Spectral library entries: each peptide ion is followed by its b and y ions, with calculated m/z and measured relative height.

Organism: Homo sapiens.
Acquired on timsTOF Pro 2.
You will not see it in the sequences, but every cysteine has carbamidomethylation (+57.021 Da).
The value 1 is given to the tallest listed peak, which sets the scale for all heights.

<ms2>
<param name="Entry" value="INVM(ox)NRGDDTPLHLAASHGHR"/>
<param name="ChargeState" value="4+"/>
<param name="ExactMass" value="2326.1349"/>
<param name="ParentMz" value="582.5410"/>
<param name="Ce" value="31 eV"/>
<moz>369.199 493.257 506.258 593.290 598.326 648.850 664.327 671.825 706.363 735.365 740.354 792.387 832.415 848.449 870.438 985.507 1008.489 1031.458 1098.592 1132.505 1195.644 1229.558</moz>
<height>0.75 0.93 0.53 0.42 0.68 0.82 0.54 0.63 1.00 0.49 0.62 0.55 0.59 0.77 0.50 0.38 0.66 0.29 0.44 0.22 0.31 0.38</height>
<label>"y3+" "y9++" "y4+" "y5+" "y11++" "y12++" "y6+" "b12++" "y13++" "y7+" "b13++" "y15++" "b15++" "y8+" "y16++" "y9+" "b19++" "b9+" "y10+" "b10+" "y11+" "b11+"</label>
</ms2>

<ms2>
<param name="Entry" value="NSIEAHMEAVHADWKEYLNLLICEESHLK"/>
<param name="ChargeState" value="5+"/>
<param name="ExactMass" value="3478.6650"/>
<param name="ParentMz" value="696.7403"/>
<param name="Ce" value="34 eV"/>
<moz>397.256 451.705 508.247 613.330 652.305 678.353 742.373 902.404 1006.452 1015.488 1095.549 1128.572 1284.649</moz>
<height>0.31 0.63 0.98 0.22 0.89 0.52 0.19 1.00 0.52 0.43 0.55 0.08 0.52</height>
<label>"y3+" "y7++" "y8++" "y5+" "b6+" "y11++" "y6+" "y7+" "b17++" "y8+" "y17++" "y9+" "y21++"</label>
</ms2>

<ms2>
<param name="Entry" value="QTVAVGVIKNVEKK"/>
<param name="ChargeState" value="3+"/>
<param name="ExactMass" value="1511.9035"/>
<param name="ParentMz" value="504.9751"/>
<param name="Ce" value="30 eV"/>
<moz>404.250 499.287 503.319 505.803 507.819 556.309 557.353 592.872 617.362 642.406 655.377 692.930 745.457 858.541 1010.599 1014.631 1113.699 1238.710</moz>
<height>0.43 0.64 0.43 0.57 0.56 0.37 1.00 0.54 0.22 0.77 0.58 0.59 0.31 0.39 0.29 0.06 0.35 0.31</height>
<label>"y3+" "b5+" "y4+" "b10++" "y9++" "b6+" "y10++" "y11++" "y5+" "y12++" "b7+" "y13++" "y6+" "y7+" "b10+" "y9+" "y10+" "b12+"</label>
</ms2>

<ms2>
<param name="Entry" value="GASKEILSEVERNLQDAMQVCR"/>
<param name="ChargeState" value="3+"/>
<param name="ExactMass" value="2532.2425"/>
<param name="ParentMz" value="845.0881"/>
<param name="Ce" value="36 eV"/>
<moz>344.193 434.218 473.235 586.320 693.317 699.404 707.370 760.359 763.912 764.354 786.436 809.893 827.942 874.414 879.381 885.455 915.478 917.930 920.974 974.472 1007.440 1031.014 1095.536 1143.589 1413.733</moz>
<height>0.55 0.42 0.67 0.51 0.46 0.51 0.49 0.51 0.44 0.78 0.23 0.38 0.47 1.00 0.51 0.89 0.34 0.51 0.07 0.65 0.63 0.68 0.54 0.51 0.17</height>
<label>"b4+" "y3+" "b5+" "b6+" "y5+" "b7+" "b13++" "y12++" "b14++" "y6+" "b8+" "y13++" "b15++" "y14++" "y7+" "b16++" "b9+" "y15++" "b17++" "y16++" "y8+" "y17++" "y18++" "b11+" "b13+"</label>
</ms2>